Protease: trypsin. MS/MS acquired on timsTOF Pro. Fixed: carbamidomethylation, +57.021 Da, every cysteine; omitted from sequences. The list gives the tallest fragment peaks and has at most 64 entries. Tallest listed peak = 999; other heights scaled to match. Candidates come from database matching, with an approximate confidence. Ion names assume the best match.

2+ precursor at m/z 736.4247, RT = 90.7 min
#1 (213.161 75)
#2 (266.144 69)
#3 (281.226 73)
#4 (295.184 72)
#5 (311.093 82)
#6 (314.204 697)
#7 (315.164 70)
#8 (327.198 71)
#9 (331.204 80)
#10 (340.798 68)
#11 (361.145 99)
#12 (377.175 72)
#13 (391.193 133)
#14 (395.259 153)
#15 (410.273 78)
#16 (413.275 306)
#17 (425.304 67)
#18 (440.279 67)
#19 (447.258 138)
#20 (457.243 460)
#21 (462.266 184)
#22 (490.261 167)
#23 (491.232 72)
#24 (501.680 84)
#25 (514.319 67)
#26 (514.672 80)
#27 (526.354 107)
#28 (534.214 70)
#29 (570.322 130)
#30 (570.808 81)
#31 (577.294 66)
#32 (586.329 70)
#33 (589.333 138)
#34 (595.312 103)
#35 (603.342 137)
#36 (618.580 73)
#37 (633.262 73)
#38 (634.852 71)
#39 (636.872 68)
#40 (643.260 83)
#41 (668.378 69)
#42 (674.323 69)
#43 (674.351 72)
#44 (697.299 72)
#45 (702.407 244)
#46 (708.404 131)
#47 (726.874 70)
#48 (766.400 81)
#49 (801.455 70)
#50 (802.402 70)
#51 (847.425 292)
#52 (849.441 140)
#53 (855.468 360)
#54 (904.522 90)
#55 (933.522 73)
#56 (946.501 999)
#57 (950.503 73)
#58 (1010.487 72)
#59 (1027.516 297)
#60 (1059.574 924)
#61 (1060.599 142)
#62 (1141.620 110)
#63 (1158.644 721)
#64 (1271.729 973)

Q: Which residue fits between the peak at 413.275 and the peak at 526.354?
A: It works out to 113.079, which fits leucine or isoleucine (L/I) (residue mass 113.084).

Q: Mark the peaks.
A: 457.24 (y3 +YFK) | 570.32 (y4 +I) | 847.43 (y6 +NY) | 946.50 (y7 +V) | 1059.57 (y8 +L) | 1158.64 (y9 +V) | 1271.73 (y10 +L) | 314.20 (b3 +TVL) | 413.28 (b4 +V) | 526.35 (b5 +L) | 1141.62 (y9-NH3) | 395.26 (b4-H2O) | 327.20 (internal-LVN) | 377.18 (internal-VNY) | 391.19 (internal-NYI) | 490.26 (internal-LVNY)

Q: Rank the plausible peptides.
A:
- TVLVLVNYIYFK: confident

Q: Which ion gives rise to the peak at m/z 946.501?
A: The ion at m/z 946.501 is y7, corresponding to the last 7 residues (VNYIYFK), charge 1+.

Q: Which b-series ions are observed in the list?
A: b3, b4 and b5.

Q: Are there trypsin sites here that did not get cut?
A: Zero missed sites.

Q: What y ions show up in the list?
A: y3, y4, y6, y7, y8, y9 and y10.